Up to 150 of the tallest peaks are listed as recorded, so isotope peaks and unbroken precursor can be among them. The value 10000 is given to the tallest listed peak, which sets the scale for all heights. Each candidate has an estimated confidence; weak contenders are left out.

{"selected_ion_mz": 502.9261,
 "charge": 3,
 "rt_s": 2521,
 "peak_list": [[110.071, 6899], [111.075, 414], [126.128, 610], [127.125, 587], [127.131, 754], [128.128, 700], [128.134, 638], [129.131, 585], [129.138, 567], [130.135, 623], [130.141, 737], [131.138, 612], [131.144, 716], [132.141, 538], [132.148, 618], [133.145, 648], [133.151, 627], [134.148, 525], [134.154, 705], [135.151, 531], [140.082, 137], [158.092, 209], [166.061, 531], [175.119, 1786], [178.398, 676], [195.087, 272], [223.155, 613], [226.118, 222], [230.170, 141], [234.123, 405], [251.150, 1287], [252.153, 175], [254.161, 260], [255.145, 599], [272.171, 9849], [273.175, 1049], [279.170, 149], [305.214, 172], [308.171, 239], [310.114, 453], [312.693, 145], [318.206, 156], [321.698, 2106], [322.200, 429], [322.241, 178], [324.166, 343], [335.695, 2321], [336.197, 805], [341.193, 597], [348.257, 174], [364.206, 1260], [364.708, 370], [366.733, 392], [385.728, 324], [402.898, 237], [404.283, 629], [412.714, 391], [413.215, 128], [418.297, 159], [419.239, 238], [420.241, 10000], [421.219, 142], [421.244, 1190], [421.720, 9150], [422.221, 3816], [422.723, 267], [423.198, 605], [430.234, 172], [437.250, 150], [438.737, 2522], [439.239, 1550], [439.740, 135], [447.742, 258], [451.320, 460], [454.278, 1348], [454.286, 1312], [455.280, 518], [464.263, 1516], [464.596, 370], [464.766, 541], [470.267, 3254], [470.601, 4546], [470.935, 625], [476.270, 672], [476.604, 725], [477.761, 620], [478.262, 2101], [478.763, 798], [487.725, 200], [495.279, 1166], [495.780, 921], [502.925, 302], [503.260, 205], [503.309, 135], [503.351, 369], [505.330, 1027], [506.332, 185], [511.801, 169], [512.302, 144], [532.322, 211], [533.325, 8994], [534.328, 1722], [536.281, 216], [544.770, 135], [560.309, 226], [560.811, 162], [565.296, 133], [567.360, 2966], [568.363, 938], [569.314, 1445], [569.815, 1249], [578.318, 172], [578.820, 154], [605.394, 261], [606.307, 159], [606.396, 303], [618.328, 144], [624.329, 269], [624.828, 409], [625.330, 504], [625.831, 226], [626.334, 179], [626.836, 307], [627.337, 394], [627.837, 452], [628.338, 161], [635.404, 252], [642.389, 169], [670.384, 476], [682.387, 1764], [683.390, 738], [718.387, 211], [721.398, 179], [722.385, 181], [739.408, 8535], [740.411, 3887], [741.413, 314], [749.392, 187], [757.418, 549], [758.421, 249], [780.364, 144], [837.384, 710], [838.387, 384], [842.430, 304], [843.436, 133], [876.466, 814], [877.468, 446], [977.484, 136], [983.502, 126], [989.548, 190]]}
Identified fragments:
- y(1), 175.119
- y(2), 272.171
- y(6), 780.364
- y(7), 837.384
- y(8)^2, 487.725
- b(1), 420.241
- b(2), 533.325
- b(3), 670.384
- b(3)^2, 335.695
- b(4)^2, 364.206
- b(5), 842.430
- b(5)^2, 421.720
- b(6)^2, 478.262
- y(1)-NH3, 158.092
- y(2)-H2O, 254.161
- y(2)-NH3, 255.145
- y(3)-H3PO4, 341.193
- y(4)-H3PO4, 454.278
- y(5)-H3PO4, 567.360
- y(5)-H2O^2, 324.166
- y(6)-H3PO4, 682.387
- y(7)-H3PO4, 739.408
- y(8)-H3PO4, 876.466
- y(8)-H3PO4^2, 438.737
- y(9)-H3PO4, 989.548
- y(9)-H3PO4^2, 495.279
- b(5)-H2O^2, 412.714
- b(8)-H3PO4^2, 569.314
- a(2), 505.330
- a(3), 642.389
- precursor-H3PO4^3, 470.267
- precursor^3, 502.925
- internal HG, 195.087
- internal LH-CO, 223.155
- internal LH, 251.150
- internal LHG, 308.171
- internal HGD, 310.114
- internal LHGD, 423.198
- Imm-H, 110.071
- intact tag, 305.214
- reporter, 126.128
- reporter, 127.125
- reporter, 127.131
- reporter, 128.128
- reporter, 128.134
- reporter, 129.131
- reporter, 129.138
- reporter, 130.135
- reporter, 130.141
- reporter, 131.138
- reporter, 131.144
- reporter, 132.141
- reporter, 132.148
- reporter, 133.145
- reporter, 133.151
- reporter, 134.148
- reporter, 134.154
- reporter, 135.151
- Imm-H 13C, 111.075
- internal LH 13C, 252.153
- y(2) 13C, 273.175
- b(3)^2 13C, 336.197
- b(4)^2 13C, 364.708
- b(5)-H2O^2 13C, 413.215
- b(1) 13C, 421.244
- b(5)^2 13C, 422.221
- b(5)^2 13C2, 422.723
- y(8)-H3PO4^2 13C, 439.239
- y(8)-H3PO4^2 13C2, 439.740
- y(4)-H3PO4 13C, 455.280
- precursor-H3PO4^3 13C, 470.601
- precursor-H3PO4^3 13C2, 470.935
- b(6)^2 13C, 478.763
- y(9)-H3PO4^2 13C, 495.780
- precursor^3 13C, 503.260
- a(2) 13C, 506.332
- b(2) 13C, 534.328
- y(5)-H3PO4 13C, 568.363
- b(8)-H3PO4^2 13C, 569.815
- y(6)-H3PO4 13C, 683.390
- y(7)-H3PO4 13C, 740.411
- y(7)-H3PO4 13C2, 741.413
- y(7) 13C, 838.387
- b(5) 13C, 843.436
- y(8)-H3PO4 13C, 877.468
Ranking:
#1 [TMTpro]-DLHGDLLS[Phospho]PR | very strong, 99%
Mods: a TMTpro tag on the N-terminus and phosphorylation on S8; Explained intensity: 85%; Bonds covered: 8 of 9; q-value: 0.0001; Order not fixed by the main ion series: L7-S8

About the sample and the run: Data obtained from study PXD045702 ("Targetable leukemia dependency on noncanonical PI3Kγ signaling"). Source organism: Homo sapiens. Sample details: extract: phosphopeptide enrichment (Fe-NTA). The sample was digested using trypsin. Spectra were recorded on Orbitrap Fusion Lumos using HCD fragmentation.